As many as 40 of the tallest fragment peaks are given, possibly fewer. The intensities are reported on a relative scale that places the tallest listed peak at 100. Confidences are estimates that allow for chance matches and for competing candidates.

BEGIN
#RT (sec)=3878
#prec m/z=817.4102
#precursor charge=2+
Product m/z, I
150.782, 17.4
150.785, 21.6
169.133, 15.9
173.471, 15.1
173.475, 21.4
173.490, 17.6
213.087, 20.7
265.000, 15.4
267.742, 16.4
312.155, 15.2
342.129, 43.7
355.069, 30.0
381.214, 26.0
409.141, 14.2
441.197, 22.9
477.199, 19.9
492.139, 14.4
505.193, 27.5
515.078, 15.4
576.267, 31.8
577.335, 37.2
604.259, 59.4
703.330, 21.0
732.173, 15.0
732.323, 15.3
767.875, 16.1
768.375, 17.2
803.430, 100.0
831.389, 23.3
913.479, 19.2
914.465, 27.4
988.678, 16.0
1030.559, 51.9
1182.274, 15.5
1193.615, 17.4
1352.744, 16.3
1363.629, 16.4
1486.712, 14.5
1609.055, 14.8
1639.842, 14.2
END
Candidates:
1) VPDEYVQPEPVAYK [99%]
PTMs: none
Calculated mass: 1632.8035 Da
Matched intensity: 64%
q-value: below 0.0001
Species: Chlamydomonas reinhardtii
Residues whose order the peaks leave open: P2-D3, P8-E9, P10-V11, A12-K14
Explained peaks:
803.43 y7
604.26 b5
1030.56 y9
342.13 internal PDE
577.34 y5
576.27 a5
505.19 internal PDEY
914.47 y8-17
381.21 y3
831.39 b7
441.20 b4
703.33 b6
213.09 internal PD
913.48 y8-18
1193.62 y10
768.38 y13^2 isotope
767.88 y13^2
169.13 a2
732.32 internal PDEYVQ
312.16 b3

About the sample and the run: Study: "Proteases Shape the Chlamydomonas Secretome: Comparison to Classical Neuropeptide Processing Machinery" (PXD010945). Source organism: Chlamydomonas reinhardtii. Sample conditions: material: soluble secretome of mating gametes; extract: SDS-PAGE gel slice, tryptic digest. Proteolysis was carried out with trypsin. Acquisition was done on Orbitrap Fusion.